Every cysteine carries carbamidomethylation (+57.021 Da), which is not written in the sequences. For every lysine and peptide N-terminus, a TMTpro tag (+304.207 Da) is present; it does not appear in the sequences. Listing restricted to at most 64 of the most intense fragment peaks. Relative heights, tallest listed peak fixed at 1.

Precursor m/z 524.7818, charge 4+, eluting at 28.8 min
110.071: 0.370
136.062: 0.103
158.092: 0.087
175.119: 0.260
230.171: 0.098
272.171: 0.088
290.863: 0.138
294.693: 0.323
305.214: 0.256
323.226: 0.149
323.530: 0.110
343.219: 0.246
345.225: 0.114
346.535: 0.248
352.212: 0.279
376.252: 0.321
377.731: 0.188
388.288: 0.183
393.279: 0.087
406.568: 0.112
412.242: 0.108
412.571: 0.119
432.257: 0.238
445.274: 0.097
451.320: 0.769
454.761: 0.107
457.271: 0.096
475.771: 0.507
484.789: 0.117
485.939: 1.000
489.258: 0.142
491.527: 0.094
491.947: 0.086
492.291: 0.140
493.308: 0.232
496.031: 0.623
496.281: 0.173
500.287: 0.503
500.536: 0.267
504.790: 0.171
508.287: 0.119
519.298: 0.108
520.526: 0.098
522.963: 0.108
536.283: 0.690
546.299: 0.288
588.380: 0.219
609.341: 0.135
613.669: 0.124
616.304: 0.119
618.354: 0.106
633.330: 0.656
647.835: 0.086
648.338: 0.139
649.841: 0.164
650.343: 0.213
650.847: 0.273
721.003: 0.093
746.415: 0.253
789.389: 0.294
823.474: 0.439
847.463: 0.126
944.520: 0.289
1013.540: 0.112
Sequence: RRPRDS[Phospho]PTLSNSGIR - 0.99
Mods: phosphorylation on S6
Theoretical neutral mass: 2095.0972 Da
Bond coverage: 10 of 14
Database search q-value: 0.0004
Source protein: Endoplasmic reticulum transmembrane helix translocase (ATP13A1, Q9HD20)
Protein positions: 894-908
Organism: Homo sapiens
Precursor neutral mass: 2095.098 Da
Fragment ions: y1-NH3 = 158.092; y1 = 175.119; b4^3+ = 290.863; whole tag = 305.214; y3 = 345.225; y4 = 432.257; b5-NH3^2+ = 484.789; b5^2+ = 493.308; precursor-H3PO4^4+ = 500.287; precursor-H3PO4^4+ iso1 = 500.536; precursor-NH3^4+ = 520.526; y5 = 546.299; y6-NH3 = 616.304; y6 = 633.330; y7 = 746.415; y8 = 847.463; y9 = 944.520; y10-H3PO4 = 1013.540

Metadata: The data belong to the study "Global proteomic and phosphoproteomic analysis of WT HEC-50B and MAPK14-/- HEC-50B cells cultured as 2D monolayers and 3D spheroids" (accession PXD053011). The sample analysed here came from Homo sapiens. Cleavage enzyme: trypsin. Instrument and fragmentation method: Orbitrap Exploris 480, HCD.